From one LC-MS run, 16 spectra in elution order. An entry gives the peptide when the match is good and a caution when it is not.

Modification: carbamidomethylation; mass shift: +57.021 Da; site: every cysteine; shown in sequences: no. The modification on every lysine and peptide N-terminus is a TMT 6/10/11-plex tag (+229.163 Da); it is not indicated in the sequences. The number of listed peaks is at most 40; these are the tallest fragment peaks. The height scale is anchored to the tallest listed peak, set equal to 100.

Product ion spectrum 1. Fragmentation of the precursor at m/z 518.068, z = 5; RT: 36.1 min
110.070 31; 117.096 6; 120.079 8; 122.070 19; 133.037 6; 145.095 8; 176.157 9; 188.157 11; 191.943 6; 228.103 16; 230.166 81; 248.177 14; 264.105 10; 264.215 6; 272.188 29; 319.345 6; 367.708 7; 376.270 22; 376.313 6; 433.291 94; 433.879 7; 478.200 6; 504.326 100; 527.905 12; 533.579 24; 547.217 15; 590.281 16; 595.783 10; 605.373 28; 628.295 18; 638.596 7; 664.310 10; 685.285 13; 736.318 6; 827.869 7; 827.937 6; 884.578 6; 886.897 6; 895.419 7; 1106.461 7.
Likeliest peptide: no confident match

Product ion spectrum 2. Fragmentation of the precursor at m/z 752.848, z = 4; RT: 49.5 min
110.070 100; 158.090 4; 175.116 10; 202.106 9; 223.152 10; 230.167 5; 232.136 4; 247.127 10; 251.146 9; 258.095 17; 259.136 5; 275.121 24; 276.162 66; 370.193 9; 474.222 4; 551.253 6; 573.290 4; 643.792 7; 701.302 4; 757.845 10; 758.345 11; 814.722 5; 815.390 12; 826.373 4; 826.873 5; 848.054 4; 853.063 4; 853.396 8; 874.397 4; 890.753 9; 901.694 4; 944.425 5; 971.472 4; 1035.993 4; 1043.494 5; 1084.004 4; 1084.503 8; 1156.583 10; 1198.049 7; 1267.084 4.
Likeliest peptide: no peptide assigned

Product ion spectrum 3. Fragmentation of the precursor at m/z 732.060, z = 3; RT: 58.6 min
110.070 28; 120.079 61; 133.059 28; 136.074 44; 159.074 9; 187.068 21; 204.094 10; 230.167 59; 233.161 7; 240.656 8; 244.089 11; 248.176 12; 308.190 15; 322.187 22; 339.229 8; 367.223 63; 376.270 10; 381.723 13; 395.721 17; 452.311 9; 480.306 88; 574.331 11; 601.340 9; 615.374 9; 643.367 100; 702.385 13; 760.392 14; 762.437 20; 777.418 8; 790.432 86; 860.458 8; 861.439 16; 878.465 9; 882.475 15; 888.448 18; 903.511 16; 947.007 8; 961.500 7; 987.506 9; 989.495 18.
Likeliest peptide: unknown

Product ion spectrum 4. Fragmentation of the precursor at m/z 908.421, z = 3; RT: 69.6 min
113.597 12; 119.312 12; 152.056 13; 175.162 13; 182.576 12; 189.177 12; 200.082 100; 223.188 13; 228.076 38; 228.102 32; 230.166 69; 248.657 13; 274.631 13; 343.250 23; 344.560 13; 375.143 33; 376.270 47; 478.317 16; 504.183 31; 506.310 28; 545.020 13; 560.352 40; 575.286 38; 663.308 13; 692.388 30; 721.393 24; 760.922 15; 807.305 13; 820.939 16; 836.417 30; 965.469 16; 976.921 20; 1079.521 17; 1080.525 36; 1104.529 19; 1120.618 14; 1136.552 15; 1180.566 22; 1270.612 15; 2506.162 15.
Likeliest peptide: not identified

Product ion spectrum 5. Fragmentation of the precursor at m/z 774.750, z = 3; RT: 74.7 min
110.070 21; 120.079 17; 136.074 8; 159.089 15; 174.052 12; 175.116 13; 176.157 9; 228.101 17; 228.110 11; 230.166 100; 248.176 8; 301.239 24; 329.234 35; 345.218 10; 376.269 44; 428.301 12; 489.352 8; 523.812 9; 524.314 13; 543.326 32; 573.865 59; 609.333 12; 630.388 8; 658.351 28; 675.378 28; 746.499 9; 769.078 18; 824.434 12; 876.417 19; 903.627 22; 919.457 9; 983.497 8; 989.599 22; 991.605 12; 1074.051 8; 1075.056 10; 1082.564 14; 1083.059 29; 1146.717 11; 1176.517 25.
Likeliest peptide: unassigned

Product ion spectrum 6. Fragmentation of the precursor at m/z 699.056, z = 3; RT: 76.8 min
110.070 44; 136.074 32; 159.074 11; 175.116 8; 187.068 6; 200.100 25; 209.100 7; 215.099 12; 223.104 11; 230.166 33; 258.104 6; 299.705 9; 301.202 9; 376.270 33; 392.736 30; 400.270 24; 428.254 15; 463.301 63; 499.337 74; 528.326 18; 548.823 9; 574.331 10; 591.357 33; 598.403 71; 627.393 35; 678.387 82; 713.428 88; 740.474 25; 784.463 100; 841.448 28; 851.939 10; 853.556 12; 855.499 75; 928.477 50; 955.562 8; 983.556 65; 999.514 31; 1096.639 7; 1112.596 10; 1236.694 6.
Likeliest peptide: unidentified

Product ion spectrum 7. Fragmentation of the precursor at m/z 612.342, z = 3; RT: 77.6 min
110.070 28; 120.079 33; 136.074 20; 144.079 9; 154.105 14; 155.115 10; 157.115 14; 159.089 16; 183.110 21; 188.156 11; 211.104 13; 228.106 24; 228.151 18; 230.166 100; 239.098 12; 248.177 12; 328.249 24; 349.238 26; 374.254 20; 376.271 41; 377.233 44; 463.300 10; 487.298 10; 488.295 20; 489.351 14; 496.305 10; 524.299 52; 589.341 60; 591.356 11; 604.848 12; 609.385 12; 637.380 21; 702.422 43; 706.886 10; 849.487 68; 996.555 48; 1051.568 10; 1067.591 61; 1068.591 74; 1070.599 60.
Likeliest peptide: unidentified

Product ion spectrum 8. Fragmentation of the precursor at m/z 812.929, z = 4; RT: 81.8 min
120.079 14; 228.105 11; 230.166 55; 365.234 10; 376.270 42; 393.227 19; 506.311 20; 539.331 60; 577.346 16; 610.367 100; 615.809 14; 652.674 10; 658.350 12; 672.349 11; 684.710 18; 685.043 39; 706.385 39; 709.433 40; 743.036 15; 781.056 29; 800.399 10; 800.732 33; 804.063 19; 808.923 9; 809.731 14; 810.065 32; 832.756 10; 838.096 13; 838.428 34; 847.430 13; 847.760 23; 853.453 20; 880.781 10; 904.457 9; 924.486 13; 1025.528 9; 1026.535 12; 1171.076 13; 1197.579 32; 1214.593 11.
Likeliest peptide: no confident match

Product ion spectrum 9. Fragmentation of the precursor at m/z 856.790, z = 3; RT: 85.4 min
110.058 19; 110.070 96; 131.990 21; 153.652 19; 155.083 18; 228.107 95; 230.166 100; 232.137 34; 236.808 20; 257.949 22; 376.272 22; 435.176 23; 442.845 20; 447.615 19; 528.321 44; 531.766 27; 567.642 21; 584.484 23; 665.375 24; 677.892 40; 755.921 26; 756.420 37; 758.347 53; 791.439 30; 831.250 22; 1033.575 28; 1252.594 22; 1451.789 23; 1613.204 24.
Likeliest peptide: no peptide assigned

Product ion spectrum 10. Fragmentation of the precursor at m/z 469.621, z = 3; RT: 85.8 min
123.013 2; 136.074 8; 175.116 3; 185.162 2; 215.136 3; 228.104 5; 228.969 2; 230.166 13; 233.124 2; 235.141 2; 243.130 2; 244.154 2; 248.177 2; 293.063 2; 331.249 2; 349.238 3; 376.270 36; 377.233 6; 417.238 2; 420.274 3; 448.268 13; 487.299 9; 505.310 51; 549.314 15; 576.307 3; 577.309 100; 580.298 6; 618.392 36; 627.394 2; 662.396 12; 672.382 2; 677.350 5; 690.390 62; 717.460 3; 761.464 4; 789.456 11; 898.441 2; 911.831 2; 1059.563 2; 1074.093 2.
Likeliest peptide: FAELVLEK (0.90)
Modifications: only the fixed ones; Chemical formula: C61[13C]8H113N11[15N]2O17
Peak annotations: 376.270 (y1) | 505.310 (y2) | 618.392 (y3) | 717.460 (y4) | 377.233 (b1) | 448.268 (b2) | 577.309 (b3) | 690.390 (b4) | 789.456 (b5) | 487.299 (y2-H2O) | 244.154 (y2-H2O^2) | 672.382 (b4-H2O) | 349.238 (a1) | 420.274 (a2) | 549.314 (a3) | 662.396 (a4) | 761.464 (a5) | 215.136 (internal EL-CO) | 243.130 (internal EL) | 230.166 (tag ion)

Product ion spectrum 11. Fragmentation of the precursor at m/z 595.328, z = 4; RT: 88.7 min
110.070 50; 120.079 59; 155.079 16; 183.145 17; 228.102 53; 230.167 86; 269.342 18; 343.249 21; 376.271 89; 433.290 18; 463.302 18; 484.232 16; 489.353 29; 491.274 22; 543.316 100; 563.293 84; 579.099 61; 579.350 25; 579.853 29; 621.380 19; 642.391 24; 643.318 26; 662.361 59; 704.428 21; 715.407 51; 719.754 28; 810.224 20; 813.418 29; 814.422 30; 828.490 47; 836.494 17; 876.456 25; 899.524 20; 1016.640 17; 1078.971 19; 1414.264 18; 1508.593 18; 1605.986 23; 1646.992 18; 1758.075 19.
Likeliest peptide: unassigned

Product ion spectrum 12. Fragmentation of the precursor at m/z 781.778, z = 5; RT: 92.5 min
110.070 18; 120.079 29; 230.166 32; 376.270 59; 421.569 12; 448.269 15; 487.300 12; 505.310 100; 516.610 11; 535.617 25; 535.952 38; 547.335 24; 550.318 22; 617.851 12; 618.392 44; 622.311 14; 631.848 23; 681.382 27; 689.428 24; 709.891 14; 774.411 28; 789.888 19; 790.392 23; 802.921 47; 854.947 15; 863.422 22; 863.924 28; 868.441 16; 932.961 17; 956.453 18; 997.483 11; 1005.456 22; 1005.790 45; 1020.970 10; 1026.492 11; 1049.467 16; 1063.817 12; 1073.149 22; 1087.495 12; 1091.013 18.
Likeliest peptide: unknown

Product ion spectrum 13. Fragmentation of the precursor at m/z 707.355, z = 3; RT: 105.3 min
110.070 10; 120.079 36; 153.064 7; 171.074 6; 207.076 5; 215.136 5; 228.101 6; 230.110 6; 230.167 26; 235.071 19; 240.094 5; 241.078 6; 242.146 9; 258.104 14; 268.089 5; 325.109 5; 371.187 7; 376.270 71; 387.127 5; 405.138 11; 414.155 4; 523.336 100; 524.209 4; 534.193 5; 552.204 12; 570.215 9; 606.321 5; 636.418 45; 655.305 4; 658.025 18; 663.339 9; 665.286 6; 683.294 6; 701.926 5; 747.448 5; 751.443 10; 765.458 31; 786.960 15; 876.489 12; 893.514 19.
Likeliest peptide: unidentified

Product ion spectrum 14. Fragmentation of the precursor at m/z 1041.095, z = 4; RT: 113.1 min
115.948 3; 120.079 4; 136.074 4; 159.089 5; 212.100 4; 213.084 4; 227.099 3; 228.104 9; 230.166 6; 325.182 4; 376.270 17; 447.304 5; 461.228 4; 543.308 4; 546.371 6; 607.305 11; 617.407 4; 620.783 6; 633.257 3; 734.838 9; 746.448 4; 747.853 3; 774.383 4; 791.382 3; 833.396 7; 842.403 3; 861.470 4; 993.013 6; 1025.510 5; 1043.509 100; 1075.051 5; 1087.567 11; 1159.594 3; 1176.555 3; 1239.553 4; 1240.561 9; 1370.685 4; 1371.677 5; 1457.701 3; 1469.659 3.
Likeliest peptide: none found

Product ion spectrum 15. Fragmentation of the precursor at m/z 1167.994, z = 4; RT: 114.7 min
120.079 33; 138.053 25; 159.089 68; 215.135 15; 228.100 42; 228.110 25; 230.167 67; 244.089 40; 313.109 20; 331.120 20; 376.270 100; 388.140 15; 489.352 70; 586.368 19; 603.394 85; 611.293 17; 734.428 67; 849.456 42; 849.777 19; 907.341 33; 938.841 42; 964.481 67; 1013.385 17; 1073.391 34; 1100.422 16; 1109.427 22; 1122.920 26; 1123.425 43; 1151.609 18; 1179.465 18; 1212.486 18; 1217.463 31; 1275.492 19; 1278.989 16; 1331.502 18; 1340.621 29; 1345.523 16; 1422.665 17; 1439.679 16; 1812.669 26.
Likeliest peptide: not identified

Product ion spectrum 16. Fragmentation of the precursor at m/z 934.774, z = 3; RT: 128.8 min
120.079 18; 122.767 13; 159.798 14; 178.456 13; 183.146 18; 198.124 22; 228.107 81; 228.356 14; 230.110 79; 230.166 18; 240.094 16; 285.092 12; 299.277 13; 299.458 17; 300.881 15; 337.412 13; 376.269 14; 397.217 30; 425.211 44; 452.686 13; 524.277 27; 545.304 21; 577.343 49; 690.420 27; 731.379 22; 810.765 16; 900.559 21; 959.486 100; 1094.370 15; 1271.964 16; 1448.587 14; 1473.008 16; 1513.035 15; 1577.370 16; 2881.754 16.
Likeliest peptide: none found

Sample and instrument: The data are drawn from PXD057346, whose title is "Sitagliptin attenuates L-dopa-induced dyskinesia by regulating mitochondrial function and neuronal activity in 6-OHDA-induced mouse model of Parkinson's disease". This one is from Mus musculus. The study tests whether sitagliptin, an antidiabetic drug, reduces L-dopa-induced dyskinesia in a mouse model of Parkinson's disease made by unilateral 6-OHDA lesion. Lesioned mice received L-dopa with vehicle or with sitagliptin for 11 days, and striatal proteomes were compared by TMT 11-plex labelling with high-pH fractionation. The sample: run type: fraction series; material: striatum; mixed conditions: vehicle + L-dopa and sitagliptin + L-dopa; fraction: fraction 09. Protein digestion was performed with trypsin. Spectra were recorded on Orbitrap Exploris 240 using HCD fragmentation.